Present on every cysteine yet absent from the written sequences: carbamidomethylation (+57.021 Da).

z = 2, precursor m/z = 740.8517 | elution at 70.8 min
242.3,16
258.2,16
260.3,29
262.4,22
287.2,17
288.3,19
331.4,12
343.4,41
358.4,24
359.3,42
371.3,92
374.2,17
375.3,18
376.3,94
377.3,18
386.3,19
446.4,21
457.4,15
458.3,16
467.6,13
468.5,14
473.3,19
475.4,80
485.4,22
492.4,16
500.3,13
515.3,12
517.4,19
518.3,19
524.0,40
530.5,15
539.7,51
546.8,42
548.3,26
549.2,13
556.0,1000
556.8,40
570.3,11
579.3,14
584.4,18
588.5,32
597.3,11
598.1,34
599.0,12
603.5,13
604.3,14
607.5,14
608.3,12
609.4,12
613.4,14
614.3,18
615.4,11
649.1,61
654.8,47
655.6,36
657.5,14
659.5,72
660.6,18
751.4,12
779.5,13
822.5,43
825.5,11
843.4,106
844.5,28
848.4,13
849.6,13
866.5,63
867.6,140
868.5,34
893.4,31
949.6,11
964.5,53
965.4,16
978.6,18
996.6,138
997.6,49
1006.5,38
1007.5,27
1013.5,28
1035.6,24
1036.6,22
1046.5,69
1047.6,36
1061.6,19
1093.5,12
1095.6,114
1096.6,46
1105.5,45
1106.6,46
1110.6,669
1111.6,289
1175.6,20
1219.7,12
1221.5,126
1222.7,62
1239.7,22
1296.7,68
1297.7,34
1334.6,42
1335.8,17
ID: LAGEPM(ox)EVYVNDK (prob. 99%)
Calculated mass: 1479.6915 Da | Mass error: -1.8 ppm | Share of listed intensity explained: 61% | Cleavages seen: 9 of 12 | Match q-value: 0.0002 | Residues whose order the peaks leave open: L1-A2, E7-V8, N11-D12
Peak labels:
- y3, 376.3
- y4, 475.4
- y7, 866.5
- y8, 1013.5
- y9, 1110.6
- y9²⁺, 556.0
- y10, 1239.7
- y11, 1296.7
- b4, 371.3
- b8, 843.4
- b9, 1006.5
- b10, 1105.5
- b12, 1334.6
- y3-NH3, 359.3
- y8-NH3, 996.6
- y10-H2O, 1221.5
- a4, 343.4
- y3 13C, 377.3
- b8 13C, 844.5
- y8-NH3 13C, 997.6
- b9 13C, 1007.5
- y9 13C, 1111.6
- y11 13C, 1297.7
- b12 13C, 1335.8

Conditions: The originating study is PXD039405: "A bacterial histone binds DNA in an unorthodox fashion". Sample details: organism: Bdellovibrio bacteriovorus; material: cells; extract: sucrose gradient top fraction (soluble cytosolic proteins); method: LTQ Orbitrap Velos, CID, 120 min stepped gradient. Cleavage enzyme: trypsin. Fragmentation = CID. Fragments were measured at unit resolution, so match them within 0.5 m/z.